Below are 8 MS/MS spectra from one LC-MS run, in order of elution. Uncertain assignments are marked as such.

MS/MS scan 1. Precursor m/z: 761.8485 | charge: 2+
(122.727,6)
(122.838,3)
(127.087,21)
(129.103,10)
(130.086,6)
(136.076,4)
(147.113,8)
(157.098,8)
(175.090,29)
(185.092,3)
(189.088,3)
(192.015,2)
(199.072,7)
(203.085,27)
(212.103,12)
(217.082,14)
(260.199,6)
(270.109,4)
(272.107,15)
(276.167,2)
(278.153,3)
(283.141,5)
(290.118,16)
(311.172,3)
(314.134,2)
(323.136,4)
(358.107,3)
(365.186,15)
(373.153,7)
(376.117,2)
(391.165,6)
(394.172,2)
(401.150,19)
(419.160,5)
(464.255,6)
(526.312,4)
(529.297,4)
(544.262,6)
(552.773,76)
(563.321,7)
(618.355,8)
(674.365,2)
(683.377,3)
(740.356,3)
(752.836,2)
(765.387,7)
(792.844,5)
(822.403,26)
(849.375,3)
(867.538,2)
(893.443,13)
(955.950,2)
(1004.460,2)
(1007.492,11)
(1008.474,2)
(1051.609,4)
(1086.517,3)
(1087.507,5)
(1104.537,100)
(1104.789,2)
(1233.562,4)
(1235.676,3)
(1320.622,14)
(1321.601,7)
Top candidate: AMSEPNAGSDVVSMK - 99%
Fragment annotation: y11 (1104.54), y11++ (552.77), a2 (175.09), b2 (203.09), y8 (822.40), b4-H2O (401.15), b3 (290.12), y3 (365.19), b3-H2O (272.11), int(SE) (217.08), y13 (1320.62), y9 (893.44), int(PN) (212.10), y10 (1007.49), y1-H2O (129.10), y1 (147.11), int(SE-H2O) (199.07), y5 (563.32), y7 (765.39), y11-NH3++ (544.26), y4 (464.26), a4 (391.17), y1-NH3 (130.09), int(PNA) (283.14), b4 (419.16), y11-NH3 (1087.51), int(SE-CO) (189.09), y11-H2O (1086.52), y2 (278.15), int(SEP) (314.13), precursor-H2O++ (752.84)

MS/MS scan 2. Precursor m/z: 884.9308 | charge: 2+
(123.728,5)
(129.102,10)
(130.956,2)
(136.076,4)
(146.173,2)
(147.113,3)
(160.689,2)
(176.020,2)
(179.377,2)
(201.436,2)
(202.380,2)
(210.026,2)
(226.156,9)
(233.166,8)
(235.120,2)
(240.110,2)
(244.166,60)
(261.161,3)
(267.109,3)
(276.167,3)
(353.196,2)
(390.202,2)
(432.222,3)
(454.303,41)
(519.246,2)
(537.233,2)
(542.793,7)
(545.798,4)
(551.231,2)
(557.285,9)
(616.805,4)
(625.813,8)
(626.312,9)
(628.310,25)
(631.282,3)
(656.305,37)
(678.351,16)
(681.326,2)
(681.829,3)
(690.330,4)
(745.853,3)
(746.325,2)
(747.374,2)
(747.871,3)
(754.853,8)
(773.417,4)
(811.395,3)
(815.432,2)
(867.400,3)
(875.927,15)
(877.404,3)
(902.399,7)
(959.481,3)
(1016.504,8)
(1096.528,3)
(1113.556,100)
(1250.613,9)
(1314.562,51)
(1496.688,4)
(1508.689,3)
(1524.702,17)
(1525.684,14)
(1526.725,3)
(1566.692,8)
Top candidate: FLEEHPGGEEVLREQ - 99%
Fragment annotation: y10 (1113.56), b5 (656.31), a5 (628.31), precursor-H2O++ (875.93), y11++ iso1 (626.31), y10++ (557.29), y11 (1250.61), y9 (1016.50), y11++ (625.81), a2 (233.17), y13++ (754.85), y11-H2O++ (616.81), y6 (773.42), y12++ (690.33), y13 (1508.69), b8 (867.40), b2 (261.16), y14++ (811.40), int(EH) (267.11), y8 (959.48), y13-H2O++ (745.85), y3 (432.22), y10-NH3 (1096.53), b13++ iso1 (747.87), y12-H2O++ iso1 (681.83), b4 (519.25), b3 (390.20), b13++ (747.37), int(HP) (235.12), y12-H2O++ (681.33)

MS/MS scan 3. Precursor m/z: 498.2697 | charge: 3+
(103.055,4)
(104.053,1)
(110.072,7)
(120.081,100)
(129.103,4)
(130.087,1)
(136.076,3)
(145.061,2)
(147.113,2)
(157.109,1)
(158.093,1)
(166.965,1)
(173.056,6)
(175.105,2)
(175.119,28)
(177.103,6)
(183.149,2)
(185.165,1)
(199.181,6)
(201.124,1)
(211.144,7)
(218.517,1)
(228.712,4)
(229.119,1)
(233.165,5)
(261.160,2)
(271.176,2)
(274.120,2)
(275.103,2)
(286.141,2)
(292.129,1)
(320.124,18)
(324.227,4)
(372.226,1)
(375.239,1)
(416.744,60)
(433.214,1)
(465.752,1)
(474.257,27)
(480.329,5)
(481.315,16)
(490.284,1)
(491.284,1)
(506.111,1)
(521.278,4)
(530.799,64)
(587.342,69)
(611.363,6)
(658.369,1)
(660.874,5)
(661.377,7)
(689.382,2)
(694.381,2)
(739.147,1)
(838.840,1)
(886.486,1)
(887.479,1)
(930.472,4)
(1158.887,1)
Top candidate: N[Deamidated]GFLLDGFPRTVR - 99%
Fragment annotation: F immonium (120.08), y10++ (587.34), y9++ (530.80), y7++ (416.74), y1 (175.12), y8++ (474.26), b3 (320.12), y11++ iso1 (661.38), y5-NH3 (611.36), b2 (173.06), y11++ (660.87), int(FL-CO) (233.17), y8-NH3 (930.47), a2 (145.06), int(FL) (261.16), y12++ (689.38), int(LDG) (286.14), a3 (292.13), y1-H2O (157.11), int(LD) (229.12), int(TV) (201.12), y1-NH3 (158.09), y3 (375.24)

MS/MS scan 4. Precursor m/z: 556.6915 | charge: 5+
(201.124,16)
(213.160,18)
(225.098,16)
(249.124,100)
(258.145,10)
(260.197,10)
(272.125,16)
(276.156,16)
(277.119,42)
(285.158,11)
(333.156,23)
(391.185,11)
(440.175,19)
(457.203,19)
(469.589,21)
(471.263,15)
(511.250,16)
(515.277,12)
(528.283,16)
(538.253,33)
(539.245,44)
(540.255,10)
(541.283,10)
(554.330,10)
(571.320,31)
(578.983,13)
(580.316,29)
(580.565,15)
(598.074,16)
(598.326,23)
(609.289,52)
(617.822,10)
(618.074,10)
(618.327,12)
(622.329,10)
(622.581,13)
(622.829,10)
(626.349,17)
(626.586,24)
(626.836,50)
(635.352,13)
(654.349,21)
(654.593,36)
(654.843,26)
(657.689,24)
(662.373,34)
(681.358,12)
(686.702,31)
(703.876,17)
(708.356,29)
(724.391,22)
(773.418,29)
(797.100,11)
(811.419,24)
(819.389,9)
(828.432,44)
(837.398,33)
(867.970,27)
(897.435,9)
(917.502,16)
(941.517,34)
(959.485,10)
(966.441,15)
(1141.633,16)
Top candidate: FENAFLSHVISQHQSLLGNIRSD[Dehydrated]GK - 65%; else FENAFLSHVISQHQSLLGNIRS[Dehydrated]DGK - 25%
These differ only in where the modification sits.
Fragment annotation, taking the likeliest candidate: a2 (249.12), y12-NH3++ (626.84), y8 (828.43), b2 (277.12), y9 (941.52), y19+++ (686.70), y11++ (571.32), b19+++ (708.36), y21+++ (773.42), y16++ (867.97), y18+++ (657.69), y15++ (811.42), int(NAF) (333.16), y20+++ (724.39), y13+++ (469.59), int(VI) (213.16), y12-H2O++ (626.35), y13++ (703.88), y17++ (917.50), y11 (1141.63), int(LS) (201.12), int(SH) (225.10), y9++ (471.26), y12++ (635.35), y16+++ (578.98), y22+++ (797.10), int(LGN) (285.16), y15+++ (541.28)

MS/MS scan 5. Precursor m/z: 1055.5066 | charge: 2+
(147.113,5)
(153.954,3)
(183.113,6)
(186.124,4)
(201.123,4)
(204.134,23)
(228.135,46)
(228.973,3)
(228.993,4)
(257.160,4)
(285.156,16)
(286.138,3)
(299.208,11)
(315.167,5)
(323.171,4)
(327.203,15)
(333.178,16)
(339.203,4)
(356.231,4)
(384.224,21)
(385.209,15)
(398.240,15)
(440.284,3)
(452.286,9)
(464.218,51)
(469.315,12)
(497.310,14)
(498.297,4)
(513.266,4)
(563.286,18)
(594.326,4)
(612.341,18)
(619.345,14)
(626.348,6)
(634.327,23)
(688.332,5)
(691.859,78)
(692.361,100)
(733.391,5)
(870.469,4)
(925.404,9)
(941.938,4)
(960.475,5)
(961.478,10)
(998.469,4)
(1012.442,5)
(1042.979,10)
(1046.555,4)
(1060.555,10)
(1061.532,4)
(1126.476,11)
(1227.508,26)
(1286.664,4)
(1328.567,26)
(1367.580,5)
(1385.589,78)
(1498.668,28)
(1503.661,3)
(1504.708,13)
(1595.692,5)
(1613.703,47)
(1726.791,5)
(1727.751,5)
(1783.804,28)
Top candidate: not identified

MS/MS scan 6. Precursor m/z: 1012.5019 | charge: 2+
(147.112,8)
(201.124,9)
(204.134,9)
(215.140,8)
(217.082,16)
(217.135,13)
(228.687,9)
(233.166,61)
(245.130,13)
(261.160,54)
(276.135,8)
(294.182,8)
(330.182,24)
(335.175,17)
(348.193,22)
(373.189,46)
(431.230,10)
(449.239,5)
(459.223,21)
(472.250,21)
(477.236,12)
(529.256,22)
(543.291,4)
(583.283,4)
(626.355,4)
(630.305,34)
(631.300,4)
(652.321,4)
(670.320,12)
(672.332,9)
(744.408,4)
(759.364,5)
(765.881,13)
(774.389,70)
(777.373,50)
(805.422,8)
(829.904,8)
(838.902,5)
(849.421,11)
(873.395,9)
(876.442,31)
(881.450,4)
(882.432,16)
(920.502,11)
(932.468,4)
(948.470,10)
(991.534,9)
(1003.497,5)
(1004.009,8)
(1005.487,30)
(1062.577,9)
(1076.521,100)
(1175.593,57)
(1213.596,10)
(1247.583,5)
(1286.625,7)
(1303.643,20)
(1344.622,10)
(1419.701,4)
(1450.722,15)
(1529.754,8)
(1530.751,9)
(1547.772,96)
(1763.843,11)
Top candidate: FLSQ[Deamidated]PFQVAEVFTGHMGK - 99%
Fragment annotation: y10 (1076.52), y14 (1547.77), y14++ (774.39), a2 (233.17), y11 (1175.59), b2 (261.16), y7 (777.37), int(PFQ) (373.19), y6 (630.31), y8 (876.44), y9 (1005.49), b3-H2O (330.18), y5 (529.26), b3 (348.19), b4-H2O (459.22), y12 (1303.64), y3 (335.18), int(SQ[Deamidated]) (217.08), y16++ (882.43), y13 (1450.72), int(PF) (245.13), int(PF-CO) (217.14), y14-NH3++ (765.88), b4 (477.24), b7 (849.42), y16 (1763.84), y14-NH3 (1530.75), int(LS) (201.12), y2 (204.13), y14-H2O (1529.75), y1 (147.11), int(FQ) (276.14), y15-H2O++ (829.90), y12-NH3 (1286.63), a4 (449.24), precursor-H2O++ (1003.50), y7-H2O (759.36), y15++ (838.90), y12++ (652.32), int(PFQVA) (543.29)

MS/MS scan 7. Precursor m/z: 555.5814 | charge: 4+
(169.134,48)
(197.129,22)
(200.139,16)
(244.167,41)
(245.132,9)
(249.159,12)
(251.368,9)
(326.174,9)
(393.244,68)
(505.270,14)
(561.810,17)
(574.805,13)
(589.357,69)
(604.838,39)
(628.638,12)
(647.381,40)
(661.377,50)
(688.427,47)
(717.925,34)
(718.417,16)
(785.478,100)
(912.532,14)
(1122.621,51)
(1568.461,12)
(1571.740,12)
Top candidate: AKPVLEDLRQ[Deamidated]GLLPVLESLK - 80%
Fragment annotation: y7 (785.48), y5 (589.36), y7++ (393.24), b12++ (661.38), int(PV-CO) (169.13), y6 (688.43), b11++ (604.84), b13++ (717.93), int(PV) (197.13), b2 (200.14), y16++ (912.53)

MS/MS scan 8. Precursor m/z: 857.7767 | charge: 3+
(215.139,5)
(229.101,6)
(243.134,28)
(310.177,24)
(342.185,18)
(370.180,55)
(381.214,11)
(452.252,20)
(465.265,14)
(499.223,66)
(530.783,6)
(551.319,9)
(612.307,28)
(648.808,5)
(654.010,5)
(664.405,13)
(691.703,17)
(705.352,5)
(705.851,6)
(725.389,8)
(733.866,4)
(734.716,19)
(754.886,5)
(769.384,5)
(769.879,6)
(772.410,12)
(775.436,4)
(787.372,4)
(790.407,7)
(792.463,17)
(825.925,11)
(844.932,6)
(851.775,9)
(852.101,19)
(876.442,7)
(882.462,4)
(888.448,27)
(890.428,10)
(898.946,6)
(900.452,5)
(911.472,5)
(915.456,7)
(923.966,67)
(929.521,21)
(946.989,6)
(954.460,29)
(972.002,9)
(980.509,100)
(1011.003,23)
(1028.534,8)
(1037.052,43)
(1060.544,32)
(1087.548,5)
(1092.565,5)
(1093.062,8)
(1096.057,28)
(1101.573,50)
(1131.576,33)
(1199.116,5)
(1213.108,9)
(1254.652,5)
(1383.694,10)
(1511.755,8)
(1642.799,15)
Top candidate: C[Pyro-carbamidomethyl]LIEILASRTNEQMHQLVAAYK - 70%
Fragment annotation: y17++ (980.51), y16++ (923.97), b4 (499.22), b3 (370.18), y19++ (1101.57), y18++ (1037.05), b20++ (1131.58), b16++ (954.46), int(IE) (243.13), b19++ (1096.06), b5 (612.31), y15++ (888.45), y2 (310.18), b17++ (1011.00), y8 (929.52), y4 (452.25), y19+++ (734.72), precursor-NH3+++ (852.10), a3 (342.19), y7 (792.46), b14 (1642.80), y8++ (465.27), y6 (664.41), y20+++ (772.41), y3 (381.21), b12 (1383.69), b15++ (890.43), y17-NH3++ (972.00), precursor-H2O+++ (851.78), b21++ (1213.11), y5 (551.32), b13 (1511.76), y18-NH3++ (1028.53), y19-NH3++ (1093.06), b6 (725.39), y16-NH3++ (915.46), a2 (229.10), y9++ (530.78), y14++ (844.93), int(IE-CO) (215.14), b19-NH3++ (1087.55), y19-H2O++ (1092.57), b11 (1254.65), y7-NH3 (775.44)

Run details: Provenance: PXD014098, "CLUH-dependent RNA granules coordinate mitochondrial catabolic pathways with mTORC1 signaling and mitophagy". organism=Mus musculus. Experimental condition: material: primary hepatocytes; genotype: liver-specific Cluh knockout. Digested with trypsin. Data were collected with HCD fragmentation on Q Exactive.